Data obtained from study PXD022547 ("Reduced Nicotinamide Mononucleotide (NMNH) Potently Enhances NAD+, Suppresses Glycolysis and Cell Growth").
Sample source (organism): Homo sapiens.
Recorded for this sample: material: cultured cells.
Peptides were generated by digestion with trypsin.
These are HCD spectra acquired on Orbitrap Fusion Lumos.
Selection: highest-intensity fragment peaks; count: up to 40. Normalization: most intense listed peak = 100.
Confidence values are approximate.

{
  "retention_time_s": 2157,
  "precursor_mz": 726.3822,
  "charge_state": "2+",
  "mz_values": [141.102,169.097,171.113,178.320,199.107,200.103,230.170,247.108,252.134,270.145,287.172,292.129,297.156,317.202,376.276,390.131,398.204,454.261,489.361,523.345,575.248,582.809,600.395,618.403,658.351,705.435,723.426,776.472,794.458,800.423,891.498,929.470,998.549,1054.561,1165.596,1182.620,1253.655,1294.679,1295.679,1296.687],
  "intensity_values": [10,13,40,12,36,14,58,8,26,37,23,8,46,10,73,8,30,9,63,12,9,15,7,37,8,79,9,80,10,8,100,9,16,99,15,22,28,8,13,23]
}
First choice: TPAQYDASELK[TMT6plex] (near certain, 99%)
PTMs: a TMT 6/10/11-plex tag on K11
Chemical formula: C61[13C]4H103N14[15N]O22
Calculated mass: 1450.7507 Da
Error: -0.6 ppm
Bond coverage: 9 of 10
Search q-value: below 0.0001
Observed mass: 1450.750 Da
Ion assignments:
* 141.102 = PA-CO internal
* 169.097 = PA internal
* 171.113 = a2
* 199.107 = b2
* 200.103 = AQ internal
* 230.170 = tag ion
* 252.134 = b3-H2O
* 270.145 = b3
* 292.129 = QY internal
* 297.156 = PAQ internal
* 376.276 = y1
* 398.204 = b4
* 489.361 = y2
* 575.248 = PAQYD internal
* 582.809 = y8-H2O^2+
* 600.395 = y3-H2O
* 618.403 = y3
* 705.435 = y4
* 776.472 = y5
* 891.498 = y6
* 1054.561 = y7
* 1165.596 = y8-NH3
* 1182.620 = y8
* 1253.655 = y9